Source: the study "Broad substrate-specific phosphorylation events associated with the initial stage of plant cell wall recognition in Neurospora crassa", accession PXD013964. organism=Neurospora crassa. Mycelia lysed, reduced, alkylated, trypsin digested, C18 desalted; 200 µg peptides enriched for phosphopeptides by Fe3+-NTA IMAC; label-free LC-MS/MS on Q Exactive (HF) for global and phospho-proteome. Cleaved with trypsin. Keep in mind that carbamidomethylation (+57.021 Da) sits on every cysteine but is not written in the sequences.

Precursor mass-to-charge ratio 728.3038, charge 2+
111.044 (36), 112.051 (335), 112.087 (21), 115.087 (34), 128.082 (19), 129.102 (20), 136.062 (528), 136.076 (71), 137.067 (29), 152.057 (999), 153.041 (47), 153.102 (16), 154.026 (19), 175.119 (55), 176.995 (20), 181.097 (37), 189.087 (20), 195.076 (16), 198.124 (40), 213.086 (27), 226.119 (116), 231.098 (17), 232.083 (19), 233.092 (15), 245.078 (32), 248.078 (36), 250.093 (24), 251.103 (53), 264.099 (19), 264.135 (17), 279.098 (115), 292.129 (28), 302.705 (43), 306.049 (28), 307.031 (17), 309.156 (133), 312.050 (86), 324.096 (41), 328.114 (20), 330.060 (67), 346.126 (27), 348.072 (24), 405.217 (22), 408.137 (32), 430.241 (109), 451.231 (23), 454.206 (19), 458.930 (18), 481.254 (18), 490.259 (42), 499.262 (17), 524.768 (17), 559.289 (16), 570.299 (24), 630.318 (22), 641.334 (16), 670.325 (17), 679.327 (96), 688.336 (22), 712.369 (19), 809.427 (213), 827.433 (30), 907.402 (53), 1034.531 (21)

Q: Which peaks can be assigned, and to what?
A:
m/z 175.119: y1
m/z 430.241: y4
m/z 907.402: y9
m/z 454.206: y9²⁺
m/z 324.096: b3
m/z 499.262: y5-H3PO4
m/z 570.299: y6-H3PO4
m/z 641.334: y7-H3PO4
m/z 712.369: y8-H3PO4
m/z 809.427: y9-H3PO4
m/z 405.217: y9-H3PO4²⁺
m/z 1034.531: y11-H3PO4
m/z 226.119: b3-H3PO4
m/z 451.231: b5-H3PO4
m/z 115.087: a2
m/z 112.087: R-NH3 immonium

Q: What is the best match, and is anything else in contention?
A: AAT(+79.97)PQPAAAS(+79.97)PASR [0.98]

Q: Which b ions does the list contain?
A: b3.

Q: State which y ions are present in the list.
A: y1, y4 and y9.